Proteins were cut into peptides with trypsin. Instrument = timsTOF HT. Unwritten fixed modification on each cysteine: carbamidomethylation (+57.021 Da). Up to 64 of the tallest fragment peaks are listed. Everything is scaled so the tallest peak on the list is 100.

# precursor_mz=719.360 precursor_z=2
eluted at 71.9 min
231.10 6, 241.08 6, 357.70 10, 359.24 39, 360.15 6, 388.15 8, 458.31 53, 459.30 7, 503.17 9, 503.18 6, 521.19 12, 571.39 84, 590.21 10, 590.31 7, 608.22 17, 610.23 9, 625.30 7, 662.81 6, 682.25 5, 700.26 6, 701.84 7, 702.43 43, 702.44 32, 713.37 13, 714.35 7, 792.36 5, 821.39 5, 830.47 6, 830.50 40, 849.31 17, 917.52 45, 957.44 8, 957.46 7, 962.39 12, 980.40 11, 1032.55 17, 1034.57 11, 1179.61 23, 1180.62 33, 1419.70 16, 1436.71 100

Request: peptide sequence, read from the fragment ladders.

Precursor record: m/z 719.360 | charge 2+ | neutral mass 1436.705 Da.

y-ion series, C-terminus onward, starting at 19.018 (water plus a proton):
y(n) 359.24: +340.22 = a stretch of undetermined residues
y(n) 458.31: +99.07 = V
y(n) 571.39: +113.08 = L/I
y(n) 702.43: +131.04 = M
y(n) 830.50: +128.07 = Q
y(n) 917.52: +87.02 = S
y(n) 1032.55: +115.03 = D
y(n) 1179.61: +147.06 = F
End of the y ladder to MH+: 258.10 = possibly E + E

b ions, from the N-terminus, starting at a proton (1.007):
b(n) 521.19: +520.18 = a stretch of undetermined residues
b(n) 608.22: +87.03 = S
b(n) 980.40: +372.18 = a stretch of undetermined residues

So far the sequence reads {258.10}FDSQMLV{340.22}, with masses in place of the unread parts. I and L are not distinguished.

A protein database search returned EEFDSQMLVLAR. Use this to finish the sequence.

The gap of 258.10 is EE, calculated 258.085.
The gap of 340.22 is LAR, calculated 340.222.
Its calculated mass is 1436.697 Da, and the precursor gives 1436.705.

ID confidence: 0.99
Peaks accounted for: 231.10 a2 | 241.08 b2-H2O | 359.24 y3 | 388.15 b3-H2O | 458.31 y4 | 503.18 b4-H2O | 521.19 b4 | 571.39 y5 | 590.21 b5-H2O | 590.31 y10(2+) | 608.22 b5 | 702.43 y6 | 830.50 y7 | 849.31 b7-H2O | 917.52 y8 | 962.39 b8-H2O | 980.40 b8 | 1032.55 y9 | 1179.61 y10 | 1180.62 y10 13C